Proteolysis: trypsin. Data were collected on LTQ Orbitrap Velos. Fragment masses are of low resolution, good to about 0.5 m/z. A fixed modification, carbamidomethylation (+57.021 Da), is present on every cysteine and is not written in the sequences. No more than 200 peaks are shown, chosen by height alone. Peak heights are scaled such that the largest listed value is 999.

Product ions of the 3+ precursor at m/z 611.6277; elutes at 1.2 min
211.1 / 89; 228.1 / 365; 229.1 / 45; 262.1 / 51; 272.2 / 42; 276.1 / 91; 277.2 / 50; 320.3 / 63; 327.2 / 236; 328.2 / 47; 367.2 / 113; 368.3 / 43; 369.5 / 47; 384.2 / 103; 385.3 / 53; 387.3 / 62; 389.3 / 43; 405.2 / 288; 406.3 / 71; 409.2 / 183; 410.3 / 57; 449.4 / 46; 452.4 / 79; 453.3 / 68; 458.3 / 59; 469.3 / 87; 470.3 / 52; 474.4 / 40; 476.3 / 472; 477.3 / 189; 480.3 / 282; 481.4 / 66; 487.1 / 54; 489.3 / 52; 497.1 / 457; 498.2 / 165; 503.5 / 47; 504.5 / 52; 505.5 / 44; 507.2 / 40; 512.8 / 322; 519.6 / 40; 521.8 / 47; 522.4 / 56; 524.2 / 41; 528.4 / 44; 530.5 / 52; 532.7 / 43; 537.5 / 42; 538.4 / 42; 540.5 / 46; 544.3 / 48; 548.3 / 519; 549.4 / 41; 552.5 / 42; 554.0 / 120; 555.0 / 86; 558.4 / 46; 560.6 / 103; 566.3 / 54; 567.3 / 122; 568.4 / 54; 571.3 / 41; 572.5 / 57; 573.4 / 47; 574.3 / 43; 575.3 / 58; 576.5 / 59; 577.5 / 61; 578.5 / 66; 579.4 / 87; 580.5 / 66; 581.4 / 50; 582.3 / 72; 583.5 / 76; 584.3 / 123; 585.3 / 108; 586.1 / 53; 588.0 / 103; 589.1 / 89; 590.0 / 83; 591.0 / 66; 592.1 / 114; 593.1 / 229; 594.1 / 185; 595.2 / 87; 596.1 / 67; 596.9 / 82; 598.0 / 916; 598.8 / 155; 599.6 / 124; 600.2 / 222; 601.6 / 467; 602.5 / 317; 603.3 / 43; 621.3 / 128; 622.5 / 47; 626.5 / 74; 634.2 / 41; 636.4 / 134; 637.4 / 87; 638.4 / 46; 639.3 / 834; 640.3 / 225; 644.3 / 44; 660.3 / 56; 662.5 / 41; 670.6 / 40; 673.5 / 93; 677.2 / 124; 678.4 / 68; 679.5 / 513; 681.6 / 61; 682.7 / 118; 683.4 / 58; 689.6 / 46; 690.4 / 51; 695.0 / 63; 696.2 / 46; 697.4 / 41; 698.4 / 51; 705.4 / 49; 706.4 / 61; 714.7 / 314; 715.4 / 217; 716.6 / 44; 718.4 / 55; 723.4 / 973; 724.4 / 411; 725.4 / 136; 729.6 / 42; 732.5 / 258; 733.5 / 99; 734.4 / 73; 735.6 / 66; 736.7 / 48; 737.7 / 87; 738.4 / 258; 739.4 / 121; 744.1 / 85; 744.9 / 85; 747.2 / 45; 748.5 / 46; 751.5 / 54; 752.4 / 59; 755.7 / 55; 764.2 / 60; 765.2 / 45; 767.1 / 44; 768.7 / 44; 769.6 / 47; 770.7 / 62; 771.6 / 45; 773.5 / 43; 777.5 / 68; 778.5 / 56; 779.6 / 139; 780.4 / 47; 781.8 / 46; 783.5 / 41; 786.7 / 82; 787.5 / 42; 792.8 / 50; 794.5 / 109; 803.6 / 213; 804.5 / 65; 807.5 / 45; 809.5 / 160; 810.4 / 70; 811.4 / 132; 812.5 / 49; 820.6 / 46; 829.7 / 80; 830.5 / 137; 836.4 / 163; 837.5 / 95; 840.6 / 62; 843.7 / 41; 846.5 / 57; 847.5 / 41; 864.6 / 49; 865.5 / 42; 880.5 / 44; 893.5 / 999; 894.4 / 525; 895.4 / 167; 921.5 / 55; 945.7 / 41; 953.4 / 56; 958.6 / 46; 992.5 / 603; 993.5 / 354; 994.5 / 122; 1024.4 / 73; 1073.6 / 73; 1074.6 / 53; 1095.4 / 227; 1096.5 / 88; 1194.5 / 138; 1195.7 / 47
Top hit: YDANNVYLAAVYAETR, 99%
Molecular formula: C82H121N21O27
Calculated monoisotopic mass: 1831.8741 Da
Intensity explained: 27%
Backbone bonds with an ion: 8 of 15
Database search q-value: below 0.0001
Measured neutral mass: 1831.861 Da
Order not fixed by the main ion series: Y1-Y7, T15-R16
Peak labels:
- 598.0: b11++
- 639.3: y5
- 548.3: b10++
- 679.5: b12++
- 476.3: y4
- 497.1: y9++
- 512.8: b9++
- 714.7: b13++
- 405.2: y3
- 738.4: y6
- 1095.4: b10
- 640.3: y5 isotope
- 809.5: y7
- 779.6: b14++
- 1194.5: b11
- 621.3: y5-H2O
- 739.4: y6 isotope
- 276.1: y2
- 1096.5: b10 isotope
- 1024.4: b9
- 406.3: y3 isotope
- 810.4: y7 isotope
- 953.4: b8
- 1195.7: b11 isotope
- 622.5: y5-H2O isotope
- 880.5: y8